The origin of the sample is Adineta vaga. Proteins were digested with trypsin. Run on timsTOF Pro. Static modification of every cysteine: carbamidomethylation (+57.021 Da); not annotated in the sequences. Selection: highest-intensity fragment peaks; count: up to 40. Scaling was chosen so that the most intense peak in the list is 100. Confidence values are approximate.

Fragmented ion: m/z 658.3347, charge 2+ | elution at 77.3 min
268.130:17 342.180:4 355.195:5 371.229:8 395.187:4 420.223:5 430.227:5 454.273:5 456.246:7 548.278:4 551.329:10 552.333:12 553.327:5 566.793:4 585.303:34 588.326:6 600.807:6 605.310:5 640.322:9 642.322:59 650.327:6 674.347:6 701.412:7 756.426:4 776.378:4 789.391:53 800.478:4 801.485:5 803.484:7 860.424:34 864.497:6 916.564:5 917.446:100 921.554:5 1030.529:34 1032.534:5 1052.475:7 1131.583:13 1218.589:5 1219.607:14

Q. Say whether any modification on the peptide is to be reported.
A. No, nothing to report.

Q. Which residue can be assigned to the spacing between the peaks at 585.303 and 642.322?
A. Taking the difference yields 57.019, in agreement with glycine (G), residue mass 57.021.

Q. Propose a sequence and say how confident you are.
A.
1) PSTIGAFGPESPR | confident

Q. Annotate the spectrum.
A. 268.130 is b3-H2O; 342.180 is y3-NH3; 456.246 is b5; 585.303 is y5; 600.807 is y12-H2O 2+; 642.322 is y6; 674.347 is b7; 789.391 is y7; 860.424 is y8; 917.446 is y9; 1030.529 is y10; 1131.583 is y11; 1218.589 is y12

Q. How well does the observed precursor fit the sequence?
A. The calculated m/z equals 658.3357; accordingly, the error equals -1.5 ppm.

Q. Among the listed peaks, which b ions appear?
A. b5 and b7.

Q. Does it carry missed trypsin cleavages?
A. No.